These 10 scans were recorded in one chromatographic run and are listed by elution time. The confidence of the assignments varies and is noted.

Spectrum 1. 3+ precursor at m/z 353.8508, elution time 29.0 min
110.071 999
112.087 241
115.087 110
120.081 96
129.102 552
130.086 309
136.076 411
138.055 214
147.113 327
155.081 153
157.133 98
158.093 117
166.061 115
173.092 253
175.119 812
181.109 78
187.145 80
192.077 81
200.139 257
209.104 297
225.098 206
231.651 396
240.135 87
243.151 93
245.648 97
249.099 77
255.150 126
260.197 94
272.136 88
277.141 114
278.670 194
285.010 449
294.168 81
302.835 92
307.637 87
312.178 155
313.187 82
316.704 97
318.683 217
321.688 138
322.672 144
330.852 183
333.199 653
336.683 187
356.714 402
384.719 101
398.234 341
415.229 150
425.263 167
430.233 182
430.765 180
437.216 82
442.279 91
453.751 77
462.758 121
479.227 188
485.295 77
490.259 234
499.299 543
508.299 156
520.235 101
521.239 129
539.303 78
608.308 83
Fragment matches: y_1 = 175.12; y_4 = 485.30; y_4++ = 243.15; y_5++ = 278.67; y_7++ = 356.71; y_8++ = 430.23; y_1-NH3 = 158.09; y_5-NH3 = 539.30; y_8-CH4SO++ = 398.23; b_7-CH4SO = 608.31; a_2 = 173.09; immonium R-NH3 = 112.09
Interpretation: AEM(ox)GVAPGRR (confidence 75%)

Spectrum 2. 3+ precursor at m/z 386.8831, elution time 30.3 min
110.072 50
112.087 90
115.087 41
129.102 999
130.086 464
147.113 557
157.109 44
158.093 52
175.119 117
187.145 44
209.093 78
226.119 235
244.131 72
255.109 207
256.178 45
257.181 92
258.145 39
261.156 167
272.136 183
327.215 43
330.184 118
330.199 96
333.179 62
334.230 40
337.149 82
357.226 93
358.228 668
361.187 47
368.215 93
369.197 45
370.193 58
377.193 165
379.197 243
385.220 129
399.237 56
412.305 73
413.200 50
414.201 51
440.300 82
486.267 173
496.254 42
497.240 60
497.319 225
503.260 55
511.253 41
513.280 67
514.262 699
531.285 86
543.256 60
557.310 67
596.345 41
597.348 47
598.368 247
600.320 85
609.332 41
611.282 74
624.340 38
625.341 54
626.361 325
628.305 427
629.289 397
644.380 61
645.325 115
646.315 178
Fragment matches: none made
Interpretation: no reliable match

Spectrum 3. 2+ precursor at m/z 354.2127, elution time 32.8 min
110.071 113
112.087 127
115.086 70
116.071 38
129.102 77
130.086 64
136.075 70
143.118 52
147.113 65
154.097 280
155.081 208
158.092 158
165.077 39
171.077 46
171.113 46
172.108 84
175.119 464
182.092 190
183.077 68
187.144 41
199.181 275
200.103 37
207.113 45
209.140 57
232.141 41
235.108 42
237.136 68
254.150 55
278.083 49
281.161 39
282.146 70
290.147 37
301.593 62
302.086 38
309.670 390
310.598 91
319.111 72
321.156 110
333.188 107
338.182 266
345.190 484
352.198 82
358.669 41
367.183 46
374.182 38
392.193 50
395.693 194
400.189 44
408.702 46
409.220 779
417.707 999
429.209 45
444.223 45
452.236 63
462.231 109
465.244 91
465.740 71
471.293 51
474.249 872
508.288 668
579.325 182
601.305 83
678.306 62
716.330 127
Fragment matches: none made
Interpretation: no peptide assigned

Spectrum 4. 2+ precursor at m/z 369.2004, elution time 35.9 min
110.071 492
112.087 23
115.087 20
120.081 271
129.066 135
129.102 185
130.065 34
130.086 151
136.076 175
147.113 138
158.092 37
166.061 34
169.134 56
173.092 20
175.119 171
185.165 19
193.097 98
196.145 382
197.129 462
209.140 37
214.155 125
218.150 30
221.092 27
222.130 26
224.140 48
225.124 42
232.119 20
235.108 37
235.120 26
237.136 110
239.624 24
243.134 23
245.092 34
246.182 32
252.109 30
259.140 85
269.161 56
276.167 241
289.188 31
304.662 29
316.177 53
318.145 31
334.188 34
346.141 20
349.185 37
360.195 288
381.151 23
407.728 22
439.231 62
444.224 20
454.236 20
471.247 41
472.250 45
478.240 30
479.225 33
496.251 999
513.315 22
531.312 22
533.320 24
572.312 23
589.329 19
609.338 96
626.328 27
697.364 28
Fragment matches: none made
Interpretation: no confident match

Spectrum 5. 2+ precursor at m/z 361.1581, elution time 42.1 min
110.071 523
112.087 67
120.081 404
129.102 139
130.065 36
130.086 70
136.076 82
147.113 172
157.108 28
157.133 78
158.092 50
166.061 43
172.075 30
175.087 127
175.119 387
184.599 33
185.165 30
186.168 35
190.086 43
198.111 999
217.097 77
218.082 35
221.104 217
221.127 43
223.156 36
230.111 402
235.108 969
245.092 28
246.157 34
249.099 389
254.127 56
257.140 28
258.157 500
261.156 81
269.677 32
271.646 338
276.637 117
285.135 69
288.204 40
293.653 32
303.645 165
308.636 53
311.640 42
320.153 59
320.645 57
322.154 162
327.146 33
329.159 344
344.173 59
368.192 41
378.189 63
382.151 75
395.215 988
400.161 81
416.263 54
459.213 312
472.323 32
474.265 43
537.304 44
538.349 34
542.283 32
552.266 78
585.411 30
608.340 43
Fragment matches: none made
Interpretation: no reliable match

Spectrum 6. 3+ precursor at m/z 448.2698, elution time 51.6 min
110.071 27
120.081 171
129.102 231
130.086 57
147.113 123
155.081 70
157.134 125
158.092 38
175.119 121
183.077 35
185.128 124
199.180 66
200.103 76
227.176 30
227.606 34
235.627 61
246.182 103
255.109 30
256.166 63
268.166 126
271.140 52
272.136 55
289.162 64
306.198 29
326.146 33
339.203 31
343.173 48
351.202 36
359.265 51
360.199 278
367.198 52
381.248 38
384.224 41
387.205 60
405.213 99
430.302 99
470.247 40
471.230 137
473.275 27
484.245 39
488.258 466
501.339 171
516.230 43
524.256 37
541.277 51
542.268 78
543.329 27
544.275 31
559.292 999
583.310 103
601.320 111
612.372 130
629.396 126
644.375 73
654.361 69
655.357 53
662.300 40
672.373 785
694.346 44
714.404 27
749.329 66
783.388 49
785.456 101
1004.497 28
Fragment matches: y_1 = 147.11; y_2 = 246.18; y_3 = 359.27; y_4 = 430.30; y_5 = 501.34; y_6 = 629.40; b_5 = 601.32; b_6 = 714.40; y_1-H2O = 129.10; y_1-NH3 = 130.09; y_6-NH3 = 612.37; b_5-H2O = 583.31
Interpretation: IKEETLQAALVK (confidence 99%)
Order not shown by the fragments: I1-T5

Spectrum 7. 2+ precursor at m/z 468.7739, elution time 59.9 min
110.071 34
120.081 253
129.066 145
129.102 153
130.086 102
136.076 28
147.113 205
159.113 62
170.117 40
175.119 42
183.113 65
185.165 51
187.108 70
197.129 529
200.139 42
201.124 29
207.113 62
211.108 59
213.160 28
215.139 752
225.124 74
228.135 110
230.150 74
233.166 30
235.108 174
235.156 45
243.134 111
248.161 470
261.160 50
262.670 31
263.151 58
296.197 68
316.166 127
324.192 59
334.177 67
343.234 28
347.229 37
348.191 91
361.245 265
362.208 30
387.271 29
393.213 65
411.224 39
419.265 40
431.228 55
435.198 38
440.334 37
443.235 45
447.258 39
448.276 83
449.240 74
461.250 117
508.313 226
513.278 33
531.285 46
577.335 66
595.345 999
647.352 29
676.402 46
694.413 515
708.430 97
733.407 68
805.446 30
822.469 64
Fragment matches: y_1 = 147.11; y_2 = 248.16; y_3 = 361.25; y_4 = 508.31; y_5 = 595.35; y_6 = 694.41; b_2 = 243.13; y_1-H2O = 129.10; y_1-NH3 = 130.09; y_2-H2O = 230.15; y_3-H2O = 343.23; y_5-H2O = 577.34; y_6-H2O = 676.40; b_2-H2O = 225.12; b_3-H2O = 324.19; b_4-H2O = 411.22; a_2 = 215.14; internal VS-CO = 159.11; internal IV-CO = 185.17; internal VS = 187.11; internal SF-CO = 207.11; internal IV = 213.16; internal FL-CO = 233.17; internal SF = 235.11; internal FL = 261.16; internal VSF-H2O = 316.17; internal VSF = 334.18; internal SFL = 348.19; internal FLT = 362.21; internal IVSF = 447.26; internal SFLT = 449.24; immonium F = 120.08
Interpretation: EIVSFLTK (confidence 99%)
Order not shown by the fragments: E1-I2
Looks chimeric with: LNLFTTVK [z=2] - b_2 = 228.14; y_3 = 347.23; y_4 = 448.28; y_6 = 708.43; y_7 = 822.47

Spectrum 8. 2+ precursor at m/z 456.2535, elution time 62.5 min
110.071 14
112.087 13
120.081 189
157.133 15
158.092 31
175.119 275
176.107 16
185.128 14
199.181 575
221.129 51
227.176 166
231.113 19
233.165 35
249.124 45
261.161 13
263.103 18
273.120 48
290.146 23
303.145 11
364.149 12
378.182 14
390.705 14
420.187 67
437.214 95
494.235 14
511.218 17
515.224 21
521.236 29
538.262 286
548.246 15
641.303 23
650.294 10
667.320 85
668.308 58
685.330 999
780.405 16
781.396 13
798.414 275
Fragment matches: y_1 = 175.12; y_2 = 290.15; y_3 = 437.21; y_4 = 538.26; y_5 = 685.33; y_6 = 798.41; b_2 = 227.18; y_1-NH3 = 158.09; y_2-NH3 = 273.12; y_3-NH3 = 420.19; y_4-NH3 = 521.24; y_5-H2O = 667.32; y_5-NH3 = 668.31; y_6-H2O = 780.41; y_6-H2O++ = 390.71; a_2 = 199.18; internal FT-CO = 221.13; internal FT-H2O = 231.11; internal LF-CO = 233.17; internal FT = 249.12; internal LF = 261.16; internal FD = 263.10; internal TFD = 364.15; internal FTFD = 511.22; immonium R-NH3 = 112.09; immonium F = 120.08
Interpretation: ILFTFDR (confidence 98%)
Order not shown by the fragments: none

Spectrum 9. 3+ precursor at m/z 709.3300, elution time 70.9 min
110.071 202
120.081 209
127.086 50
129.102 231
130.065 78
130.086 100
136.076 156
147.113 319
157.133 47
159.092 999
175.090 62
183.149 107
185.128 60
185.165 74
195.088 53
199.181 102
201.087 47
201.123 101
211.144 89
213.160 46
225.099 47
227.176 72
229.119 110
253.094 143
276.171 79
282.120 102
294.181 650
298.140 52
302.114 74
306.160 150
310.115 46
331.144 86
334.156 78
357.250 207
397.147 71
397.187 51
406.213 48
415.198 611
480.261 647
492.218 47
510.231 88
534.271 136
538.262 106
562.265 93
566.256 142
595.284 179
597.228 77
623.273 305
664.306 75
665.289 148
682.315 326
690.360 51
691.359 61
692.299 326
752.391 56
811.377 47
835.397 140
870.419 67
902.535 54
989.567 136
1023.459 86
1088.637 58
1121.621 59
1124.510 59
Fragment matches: y_1 = 147.11; y_4 = 406.21; y_9 = 835.40; y_11 = 1023.46; y_12 = 1124.51; b_2 = 201.09; y_1-H2O = 129.10; y_1-NH3 = 130.09
Interpretation: EAGAGVMGVVMTGMGSDGLAGMK (confidence 90%)
Order not shown by the fragments: E1-A2, G3-M11, G13-M14, G15-L19, A20-M22

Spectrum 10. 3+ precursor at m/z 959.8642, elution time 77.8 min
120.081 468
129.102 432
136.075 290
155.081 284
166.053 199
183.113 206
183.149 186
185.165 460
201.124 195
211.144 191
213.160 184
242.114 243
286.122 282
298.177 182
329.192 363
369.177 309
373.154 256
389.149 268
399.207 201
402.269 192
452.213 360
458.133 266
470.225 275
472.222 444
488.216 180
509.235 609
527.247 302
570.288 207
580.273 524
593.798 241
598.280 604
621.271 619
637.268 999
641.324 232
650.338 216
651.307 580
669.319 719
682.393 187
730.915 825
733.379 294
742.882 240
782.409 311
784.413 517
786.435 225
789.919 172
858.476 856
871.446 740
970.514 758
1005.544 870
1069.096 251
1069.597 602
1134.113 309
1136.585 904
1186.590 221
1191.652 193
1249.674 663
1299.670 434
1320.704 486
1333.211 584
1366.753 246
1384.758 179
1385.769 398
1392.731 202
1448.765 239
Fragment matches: y_3 = 329.19; y_8 = 784.41; y_9 = 871.45; y_10 = 970.51; y_14 = 1366.75; y_22++ = 1134.11; y_26++ = 1333.21; b_2 = 213.16; a_2 = 185.17
Interpretation: IVPGMLMAAMRLNLPSIVVSGGPMLPGR (confidence 90%)
Order not shown by the fragments: I1-V2, P3-L6, M7-L14, P15-V18, G21-L25, P26-R28

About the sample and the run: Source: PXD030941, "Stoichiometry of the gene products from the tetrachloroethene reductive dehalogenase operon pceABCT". The sample is from Dehalobacter restrictus. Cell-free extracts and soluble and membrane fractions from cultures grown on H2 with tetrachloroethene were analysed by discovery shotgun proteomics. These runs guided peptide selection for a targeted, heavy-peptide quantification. The protein sample was treated with trypsin for digestion. MS2 spectra: HCD, acquired on Orbitrap Exploris 480.